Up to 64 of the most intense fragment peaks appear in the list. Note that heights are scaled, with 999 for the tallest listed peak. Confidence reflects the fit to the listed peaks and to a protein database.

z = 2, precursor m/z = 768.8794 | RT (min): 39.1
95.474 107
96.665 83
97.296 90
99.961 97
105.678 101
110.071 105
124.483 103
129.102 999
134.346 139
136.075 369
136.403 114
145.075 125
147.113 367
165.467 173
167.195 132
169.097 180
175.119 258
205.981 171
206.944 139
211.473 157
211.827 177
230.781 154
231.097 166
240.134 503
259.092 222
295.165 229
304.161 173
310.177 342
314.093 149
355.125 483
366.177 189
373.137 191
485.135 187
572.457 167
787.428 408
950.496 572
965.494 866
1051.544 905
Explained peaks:
- 175.119: y1
- 304.161: y2
- 787.428: y6
- 950.496: y7
- 1051.544: y8
- 259.092: b2
- 373.137: b3
- 355.125: b3-H2O
- 231.097: a2
- 136.075: imm(Y)
Leading candidate: EENLTYQEIIER
ID confidence: 99%
Calculated monoisotopic mass: 1535.7468 Da | Share of listed intensity explained: 37% | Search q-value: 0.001 | Order not fixed by the main ion series: Q7-I10

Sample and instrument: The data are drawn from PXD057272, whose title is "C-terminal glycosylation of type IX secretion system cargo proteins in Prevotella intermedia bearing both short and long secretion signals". Organism(s): Prevotella intermedia ATCC 25611 = DSM 20706. Sample details: strain: ATCC 25611; medium: brain-heart infusion and tryptic soy broth with hemin, vitamin K and cysteine; time: 24 h growth. Digestion protease: trypsin. The mass spectrometer used for acquisition was Orbitrap Fusion Lumos.